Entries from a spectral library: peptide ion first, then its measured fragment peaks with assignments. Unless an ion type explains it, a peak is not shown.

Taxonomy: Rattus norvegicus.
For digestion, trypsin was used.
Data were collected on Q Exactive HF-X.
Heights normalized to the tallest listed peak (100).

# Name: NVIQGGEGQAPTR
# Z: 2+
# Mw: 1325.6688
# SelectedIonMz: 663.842
# m/z;norm. int. (%);label
214.12;85;b2
242.15;13;internal IQ
276.17;2;y2
299.17;2;internal IQG
299.21;2;a3
309.19;4;b3-H2O
310.18;3;b3-NH3
327.20;26;b3
356.19;8;y3-NH3
372.15;2;internal QGGE
373.22;21;y3
427.23;2;y4-NH3
444.26;13;y4
455.26;1;b4
491.74;14;y10-H2O++
500.74;4;y10++
512.28;1;b5
557.29;2;y11++
572.32;2;y5
612.31;2;y6-NH3
629.34;27;y6
654.83;1;precursor-H2O++
758.38;6;y7
815.40;17;y8
854.41;2;y9-H2O
855.41;3;y9-NH3
872.42;100;y9
982.47;7;y10-H2O
983.46;24;y10-NH3
1000.48;74;y10
1096.55;1;y11-NH3
1113.56;37;y11
Match probability: 99%

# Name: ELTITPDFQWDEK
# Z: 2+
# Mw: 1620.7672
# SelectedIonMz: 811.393
# m/z;norm. int. (%);label
215.14;100;a2
225.12;31;b2-H2O
235.11;8;internal DF-CO
243.13;31;b2
258.15;11;y2-H2O
263.10;7;internal DF
276.16;14;y2
316.19;16;a3
326.17;76;b3-H2O
344.18;32;b3
391.18;9;y3
427.22;11;internal ITPD
439.25;13;b4-H2O
488.21;20;internal PDFQ
532.74;13;y8++
540.31;18;b5-H2O
577.26;39;y4
674.29;10;internal PDFQW
688.30;7;y5-NH3
705.32;9;y5
789.32;20;internal PDFQWD
852.39;33;y6
1064.47;99;y8
1165.52;42;y9
1379.64;11;y11
Match probability: 99%

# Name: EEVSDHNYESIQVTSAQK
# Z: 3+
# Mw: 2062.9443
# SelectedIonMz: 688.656
# m/z;norm. int. (%);label
231.10;36;a2
241.08;28;b2-H2O
242.15;13;internal IQ
257.16;19;y2-H2O
258.14;25;y2-NH3
259.09;33;b2
275.17;24;y2
329.18;11;y3-NH3
346.21;33;y3
372.21;33;y7-H2O++
433.24;52;y4
534.29;100;y5
633.36;88;y6
679.27;15;b6-H2O
743.41;14;y7-H2O
744.39;59;y7-NH3
761.42;77;y7
793.31;52;b7-H2O
811.33;13;b7
874.50;11;y8
956.37;33;b8-H2O
961.53;22;y9
1085.42;26;b9-H2O
1086.41;19;b9-NH3
1090.58;10;y10
1103.44;16;b9
1172.45;57;b10-H2O
1190.46;25;b10
1286.54;11;b11-NH3
Match probability: 99%

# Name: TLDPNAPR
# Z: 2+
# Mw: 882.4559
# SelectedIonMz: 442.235
# m/z;norm. int. (%);label
215.14;14;b2
229.12;2;internal LD
269.14;2;y5-NH3++
272.17;6;y2
277.66;9;y5++
283.14;4;internal PNA
326.18;2;y3-NH3
330.16;5;b3
335.17;2;y6++
343.21;4;y3
440.23;2;y4-NH3
457.25;9;y4
537.28;4;y5-NH3
554.30;100;y5
651.32;2;y6-H2O
652.31;1;y6-NH3
669.33;21;y6
Match probability: 99%

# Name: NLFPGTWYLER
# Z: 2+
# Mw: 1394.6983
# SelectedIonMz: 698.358
# m/z;norm. int. (%);label
200.14;45;a2
211.11;2;b2-NH3
228.13;27;b2
238.12;1;internal PGT-H2O
245.13;1;internal FP
256.13;3;internal PGT
304.16;2;y2
350.15;1;internal WY
357.19;7;b3-H2O
358.17;6;b3-NH3
375.20;24;b3
417.25;3;y3
442.21;2;internal PGTW
502.25;5;y8-H2O++
511.26;10;y8++
580.31;7;y4
584.79;2;y9++
605.27;2;internal PGTWY
718.36;2;internal PGTWYL
766.39;6;y5
867.44;4;y6
906.45;1;y7-H2O
924.46;13;y7
961.46;2;b8-H2O
979.48;1;b8
1003.50;2;y8-H2O
1004.49;5;y8-NH3
1021.51;100;y8
1151.55;1;y9-NH3
1168.58;16;y9
Match probability: 99%